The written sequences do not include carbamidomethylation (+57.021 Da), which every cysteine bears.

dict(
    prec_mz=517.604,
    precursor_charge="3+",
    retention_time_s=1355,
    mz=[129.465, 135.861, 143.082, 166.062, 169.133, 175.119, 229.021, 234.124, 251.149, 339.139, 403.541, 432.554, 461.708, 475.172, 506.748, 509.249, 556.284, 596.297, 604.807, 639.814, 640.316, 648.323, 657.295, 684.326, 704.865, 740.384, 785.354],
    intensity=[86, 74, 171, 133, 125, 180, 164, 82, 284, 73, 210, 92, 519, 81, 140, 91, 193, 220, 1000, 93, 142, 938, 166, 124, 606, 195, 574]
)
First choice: AALSPVQEHETGRR (near certain)
Modified residues: none | Share of listed intensity explained: 59% | Residues the ladder does not order: Q7-R13
Fragment annotation:
| m/z | ion |
|---|---|
| 175.119 | y1 |
| 506.748 | y8^2 |
| 556.284 | y9^2 |
| 604.807 | y10^2 |
| 648.323 | y11^2 |
| 432.554 | y11^3 |
| 704.865 | y12^2 |
| 740.384 | y13^2 |
| 143.082 | b2 |
| 596.297 | y10-NH3^2 |
| 639.814 | y11-NH3^2 |
| 640.316 | y11-NH3^2 M+1 |

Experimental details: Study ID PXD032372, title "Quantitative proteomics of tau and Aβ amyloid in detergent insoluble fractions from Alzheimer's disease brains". The sample material stems from Homo sapiens. Proteolytic enzyme: trypsin. Instrument: Orbitrap Eclipse, HCD.